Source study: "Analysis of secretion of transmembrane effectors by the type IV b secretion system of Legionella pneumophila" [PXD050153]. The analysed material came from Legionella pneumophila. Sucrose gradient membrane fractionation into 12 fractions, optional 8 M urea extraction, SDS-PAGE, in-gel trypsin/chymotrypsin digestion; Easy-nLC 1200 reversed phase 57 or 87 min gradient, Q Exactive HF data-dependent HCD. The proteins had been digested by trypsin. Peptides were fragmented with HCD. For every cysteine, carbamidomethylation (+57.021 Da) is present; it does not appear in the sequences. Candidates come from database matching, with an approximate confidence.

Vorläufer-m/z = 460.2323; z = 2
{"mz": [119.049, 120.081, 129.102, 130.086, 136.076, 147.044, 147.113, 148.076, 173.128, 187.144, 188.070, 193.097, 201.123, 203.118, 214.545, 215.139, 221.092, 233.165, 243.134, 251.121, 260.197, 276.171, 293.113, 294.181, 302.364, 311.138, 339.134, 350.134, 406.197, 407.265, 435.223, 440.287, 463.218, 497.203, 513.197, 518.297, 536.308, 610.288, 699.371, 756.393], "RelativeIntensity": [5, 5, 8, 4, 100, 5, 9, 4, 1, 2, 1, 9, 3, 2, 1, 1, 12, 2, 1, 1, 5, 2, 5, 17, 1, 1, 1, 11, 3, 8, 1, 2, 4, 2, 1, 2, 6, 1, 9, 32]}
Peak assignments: 147.113: y1, 294.181: y2, 407.265: y3, 536.308: y4, 699.371: y5, 756.393: y6, 221.092: b2, 513.197: b4, 129.102: y1-H2O, 130.086: y1-NH3, 276.171: y2-H2O, 518.297: y4-H2O, 193.097: a2, 215.139: int. EI-CO, 243.134: int. EI, 293.113: int. YE, 350.134: int. GYE, 406.197: int. YEI, 463.218: int. GYEI, 120.081: imm(F), 136.076: imm(Y)
Likeliest peptide: YGYEIFK (prob. 0.99)
Mass error: +1.4 ppm; Observed mass: 918.450 Da; Order taken from the database: none